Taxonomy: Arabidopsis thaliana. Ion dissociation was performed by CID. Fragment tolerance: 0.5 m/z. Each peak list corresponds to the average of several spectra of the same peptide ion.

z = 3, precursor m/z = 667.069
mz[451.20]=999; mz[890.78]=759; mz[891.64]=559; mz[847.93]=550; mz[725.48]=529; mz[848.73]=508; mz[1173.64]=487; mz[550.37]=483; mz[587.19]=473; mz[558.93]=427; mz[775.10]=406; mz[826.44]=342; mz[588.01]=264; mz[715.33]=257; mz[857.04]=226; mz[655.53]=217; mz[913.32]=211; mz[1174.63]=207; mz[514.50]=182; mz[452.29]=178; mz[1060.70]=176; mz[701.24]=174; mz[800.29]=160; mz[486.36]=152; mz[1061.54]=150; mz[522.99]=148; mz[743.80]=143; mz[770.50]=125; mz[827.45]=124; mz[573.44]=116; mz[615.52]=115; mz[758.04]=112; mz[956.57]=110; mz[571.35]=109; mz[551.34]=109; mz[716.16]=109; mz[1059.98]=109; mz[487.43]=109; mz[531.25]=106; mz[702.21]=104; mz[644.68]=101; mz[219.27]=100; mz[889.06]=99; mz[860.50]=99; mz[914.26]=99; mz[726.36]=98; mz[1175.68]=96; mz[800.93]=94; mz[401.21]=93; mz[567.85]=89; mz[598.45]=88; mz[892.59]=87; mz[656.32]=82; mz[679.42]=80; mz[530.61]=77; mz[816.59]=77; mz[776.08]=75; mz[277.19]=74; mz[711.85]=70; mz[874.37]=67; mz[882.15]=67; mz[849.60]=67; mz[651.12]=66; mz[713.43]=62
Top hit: [+304.2054]-LLTIEEGIFEVK[+304.2054]
How sure: secure
PTMs: an iTRAQ 8-plex tag on the N-terminus and an iTRAQ 8-plex tag on K12
Molecular formula: C79[13C]14H155N19[15N]2O26
Calculated monoisotopic mass: 1998.1863 Da
Explained intensity: 38%
Bond coverage: 6 of 11
Stretches of unproven order: L1-E5, E6-G7
Interpreted peaks: y1 at 451.20 | y1 isotope at 452.29 | b7++ at 530.61 | y2 at 550.37 | y2 isotope at 551.34 | b8++ at 587.19 | y3 at 679.42 | b10++ at 725.48 | b11++ at 775.10 | y4 at 826.44 | y4 isotope at 827.45 | b5 at 874.37 | b7 at 1060.70 | b7 isotope at 1061.54 | b8 at 1173.64 | b8 isotope at 1174.63